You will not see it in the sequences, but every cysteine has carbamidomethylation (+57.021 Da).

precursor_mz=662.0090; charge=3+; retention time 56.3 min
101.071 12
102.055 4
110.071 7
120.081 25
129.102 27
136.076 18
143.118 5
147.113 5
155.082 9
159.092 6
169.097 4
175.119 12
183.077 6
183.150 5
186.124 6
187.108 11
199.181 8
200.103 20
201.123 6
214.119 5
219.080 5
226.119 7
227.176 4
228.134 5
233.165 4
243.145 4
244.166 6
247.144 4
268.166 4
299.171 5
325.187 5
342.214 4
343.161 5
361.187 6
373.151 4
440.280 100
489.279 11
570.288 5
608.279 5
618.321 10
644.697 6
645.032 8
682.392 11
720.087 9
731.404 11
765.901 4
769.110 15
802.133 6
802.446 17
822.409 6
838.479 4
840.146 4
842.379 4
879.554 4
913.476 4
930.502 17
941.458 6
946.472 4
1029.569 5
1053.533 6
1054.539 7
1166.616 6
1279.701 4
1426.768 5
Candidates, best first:
1. AQVEAAEQQVQALESQVR [confident]
Mods: none
Molecular formula: C82H138N26O31
Mass error: +1.5 ppm
Matched intensity: 24%
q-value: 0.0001
Source protein: Coiled-coil domain-containing protein 88B (Ccdc88b, Q4QRL3)
Position in protein: 842-859
Taxon: Mus musculus
Assignments: imm. Q 101.07, imm. E 102.06, y1 175.12, b2-NH3 183.08, b2 200.10, b3 299.17, y4 489.28, b6 570.29, y5 618.32, y6 731.40, y7 802.45, y8-NH3 913.48, y8 930.50, y9 1029.57

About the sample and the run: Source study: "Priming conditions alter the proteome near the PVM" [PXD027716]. Sample organism: Mus musculus. Protease used: trypsin. Fragmentation by HCD; spectra measured on Q Exactive HF.